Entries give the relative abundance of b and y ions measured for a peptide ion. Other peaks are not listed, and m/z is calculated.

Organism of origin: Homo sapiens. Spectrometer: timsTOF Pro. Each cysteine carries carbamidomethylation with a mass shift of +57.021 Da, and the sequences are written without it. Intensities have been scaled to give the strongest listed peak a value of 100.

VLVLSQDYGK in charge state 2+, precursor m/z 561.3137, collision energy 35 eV
213.160 = 100.0 b2
312.228 = 85.0 b3
482.225 = 85.0 y4
610.283 = 64.6 y5
697.315 = 83.2 y6
810.399 = 54.0 y7
909.468 = 76.1 y8
1022.552 = 61.1 y9

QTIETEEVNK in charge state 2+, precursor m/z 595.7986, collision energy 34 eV
261.156 = 100.0 y2
489.267 = 73.5 y4
618.309 = 38.5 y5
719.357 = 49.6 y6
831.373 = 24.8 b7
848.400 = 22.2 y7
961.484 = 41.9 y8

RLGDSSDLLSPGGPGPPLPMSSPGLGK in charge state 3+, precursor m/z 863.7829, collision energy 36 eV
493.771 = 90.5 y10++
542.297 = 59.0 y11++
696.371 = 81.1 y15++
705.355 = 79.5 b15++
858.949 = 100.0 b18++
873.450 = 51.2 y9
873.466 = 32.3 y19++
957.500 = 44.1 b9
986.534 = 25.2 y10
987.522 = 29.1 y21++
1083.587 = 15.7 y11
1180.639 = 31.5 y12

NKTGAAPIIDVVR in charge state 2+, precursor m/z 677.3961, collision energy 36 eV
243.145 = 77.1 b2
344.193 = 8.7 b3
373.256 = 73.2 y3
401.214 = 61.4 b4
488.283 = 45.7 y4
543.289 = 71.6 b6
601.367 = 18.9 y5
714.451 = 44.9 y6
811.504 = 68.5 y7
882.541 = 37.0 y8
953.578 = 100.0 y9
981.536 = 28.3 b10
1010.599 = 51.2 y10
1111.647 = 42.5 y11

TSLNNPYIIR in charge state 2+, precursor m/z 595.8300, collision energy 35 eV
401.287 = 38.9 y3
661.403 = 100.0 y5
775.446 = 39.5 y6
889.489 = 38.4 y7
1002.573 = 26.0 y8

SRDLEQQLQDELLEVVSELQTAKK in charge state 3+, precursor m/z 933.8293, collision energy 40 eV
472.251 = 87.7 b4
549.781 = 100.0 b9++
575.351 = 82.7 y5
601.294 = 24.5 b5
671.815 = 9.2 b11++
688.435 = 65.3 y6
729.353 = 23.5 b6
784.899 = 80.6 b13++
817.478 = 88.8 y7
849.421 = 58.2 b14++
857.411 = 81.6 b7
898.955 = 82.7 b15++
904.510 = 50.0 y8
970.495 = 26.5 b8
1003.578 = 92.9 y9
1098.554 = 52.1 b9
1102.647 = 68.4 y10
1213.581 = 29.6 b10
1231.689 = 54.1 y11
1342.623 = 76.5 b11
1344.773 = 62.3 y12